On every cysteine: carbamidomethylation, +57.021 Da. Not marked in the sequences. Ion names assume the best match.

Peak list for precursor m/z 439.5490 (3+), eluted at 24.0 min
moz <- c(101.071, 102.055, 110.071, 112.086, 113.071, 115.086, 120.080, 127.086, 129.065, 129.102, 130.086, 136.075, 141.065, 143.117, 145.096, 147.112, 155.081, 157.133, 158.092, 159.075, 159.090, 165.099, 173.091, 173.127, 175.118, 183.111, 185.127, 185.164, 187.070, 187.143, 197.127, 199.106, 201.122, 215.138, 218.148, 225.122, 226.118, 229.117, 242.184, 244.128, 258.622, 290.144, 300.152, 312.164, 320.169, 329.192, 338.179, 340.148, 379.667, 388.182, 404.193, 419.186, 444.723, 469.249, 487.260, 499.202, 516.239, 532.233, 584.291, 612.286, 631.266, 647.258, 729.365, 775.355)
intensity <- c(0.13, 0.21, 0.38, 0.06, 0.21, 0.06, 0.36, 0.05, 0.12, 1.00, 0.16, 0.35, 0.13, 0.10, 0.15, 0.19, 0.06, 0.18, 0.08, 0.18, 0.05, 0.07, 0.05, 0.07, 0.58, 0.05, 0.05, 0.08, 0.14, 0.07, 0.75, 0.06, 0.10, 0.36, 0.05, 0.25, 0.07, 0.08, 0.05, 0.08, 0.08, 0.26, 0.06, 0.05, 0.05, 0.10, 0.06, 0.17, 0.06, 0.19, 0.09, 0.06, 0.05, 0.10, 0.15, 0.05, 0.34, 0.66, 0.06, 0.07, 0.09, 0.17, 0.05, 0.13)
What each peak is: 175.12 = y1; 290.14 = y2; 419.19 = y3; 532.23 = y4; 647.26 = y5; 775.36 = y6; 388.18 = y6^2+; 444.72 = y7^2+; 158.09 = y1-NH3; 379.67 = y6-NH3^2+; 225.12 = b2-H2O; 340.15 = b3-H2O; 102.06 = a1; 215.14 = a2; 300.15 = internal LDA; 112.09 = imm. R-NH3
Top candidate: ELDAIKDP(ox)EDR
Confidence in the match: moderate
Other contenders: nothing close
Observed mass: 1315.625 Da

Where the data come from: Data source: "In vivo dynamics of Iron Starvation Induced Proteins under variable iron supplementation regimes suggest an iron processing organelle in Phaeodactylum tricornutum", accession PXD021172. Species of origin: Phaeodactylum tricornutum. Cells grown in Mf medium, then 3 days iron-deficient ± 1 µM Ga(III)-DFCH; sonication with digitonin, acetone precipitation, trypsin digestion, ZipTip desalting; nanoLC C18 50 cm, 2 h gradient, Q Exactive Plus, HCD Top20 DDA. Experimental condition: material: cells. Protease used: trypsin. MS/MS acquired on Q Exactive Plus.